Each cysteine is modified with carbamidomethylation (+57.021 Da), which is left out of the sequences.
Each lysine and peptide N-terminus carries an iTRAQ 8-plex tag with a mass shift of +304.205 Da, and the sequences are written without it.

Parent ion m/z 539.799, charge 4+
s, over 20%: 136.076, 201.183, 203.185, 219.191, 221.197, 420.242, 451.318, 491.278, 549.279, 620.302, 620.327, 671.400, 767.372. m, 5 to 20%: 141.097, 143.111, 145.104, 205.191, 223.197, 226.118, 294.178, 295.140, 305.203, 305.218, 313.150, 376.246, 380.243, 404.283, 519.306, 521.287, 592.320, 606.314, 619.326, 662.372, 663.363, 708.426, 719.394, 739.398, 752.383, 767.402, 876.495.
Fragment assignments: y1 451.318, y6 876.495, b1 376.246, b2 491.278, b3 620.327, b4 719.394, a3 592.320
Match: ADEVEALTFPPSSGK (leaning) or DEAFPPVPQSLGYK (doubtful)
Another sequence also explains some of the peaks.

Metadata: The sample originates from Felis catus. Experimental condition: time: 7 days post-infection. Enzyme: trypsin. Acquisition was done on TripleTOF 5600.